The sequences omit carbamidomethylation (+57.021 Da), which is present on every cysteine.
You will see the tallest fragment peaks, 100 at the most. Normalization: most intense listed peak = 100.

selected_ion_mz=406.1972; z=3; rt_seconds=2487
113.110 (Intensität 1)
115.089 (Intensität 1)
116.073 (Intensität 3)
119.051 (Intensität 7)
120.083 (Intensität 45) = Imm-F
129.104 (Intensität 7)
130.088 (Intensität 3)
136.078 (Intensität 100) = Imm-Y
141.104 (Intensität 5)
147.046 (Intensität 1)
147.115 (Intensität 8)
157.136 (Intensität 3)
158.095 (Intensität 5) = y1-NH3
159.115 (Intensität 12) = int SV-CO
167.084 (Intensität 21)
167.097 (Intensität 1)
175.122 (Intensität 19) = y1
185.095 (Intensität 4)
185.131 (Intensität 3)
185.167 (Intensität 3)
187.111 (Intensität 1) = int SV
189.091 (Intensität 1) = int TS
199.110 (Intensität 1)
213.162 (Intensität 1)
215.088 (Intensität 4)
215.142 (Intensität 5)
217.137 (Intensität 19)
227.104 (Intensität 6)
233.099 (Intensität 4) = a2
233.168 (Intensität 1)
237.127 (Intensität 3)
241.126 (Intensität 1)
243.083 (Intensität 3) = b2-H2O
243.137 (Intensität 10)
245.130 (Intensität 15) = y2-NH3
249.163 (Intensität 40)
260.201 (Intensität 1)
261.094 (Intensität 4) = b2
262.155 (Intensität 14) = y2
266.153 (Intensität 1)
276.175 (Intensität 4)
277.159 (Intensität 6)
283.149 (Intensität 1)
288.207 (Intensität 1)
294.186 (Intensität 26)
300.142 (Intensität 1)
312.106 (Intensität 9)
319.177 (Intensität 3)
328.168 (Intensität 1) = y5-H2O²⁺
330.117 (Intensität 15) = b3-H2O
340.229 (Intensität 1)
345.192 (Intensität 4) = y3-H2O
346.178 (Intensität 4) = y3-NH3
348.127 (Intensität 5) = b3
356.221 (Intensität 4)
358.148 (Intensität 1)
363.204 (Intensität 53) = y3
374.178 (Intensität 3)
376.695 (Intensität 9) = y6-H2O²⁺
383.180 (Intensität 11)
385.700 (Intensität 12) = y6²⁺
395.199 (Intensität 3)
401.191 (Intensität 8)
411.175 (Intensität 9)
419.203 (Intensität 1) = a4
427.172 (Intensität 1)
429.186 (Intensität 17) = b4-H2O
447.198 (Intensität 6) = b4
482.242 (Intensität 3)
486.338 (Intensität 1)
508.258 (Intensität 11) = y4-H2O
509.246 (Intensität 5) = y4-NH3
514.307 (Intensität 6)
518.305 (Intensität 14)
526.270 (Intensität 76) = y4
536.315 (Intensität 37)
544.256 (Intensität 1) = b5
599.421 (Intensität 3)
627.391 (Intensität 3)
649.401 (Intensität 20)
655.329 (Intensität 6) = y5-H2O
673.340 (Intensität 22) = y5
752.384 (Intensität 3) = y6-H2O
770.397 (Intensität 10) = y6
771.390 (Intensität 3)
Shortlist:
  EMSVPFYTSR | 0.99
Mods: none
Molecular formula: C54H81N13O17S
Error: +8.5 ppm
Observed mass: 1215.570 Da

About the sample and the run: Sample source (organism): Homo sapiens. Digested with trypsin. Fragmentation used: HCD.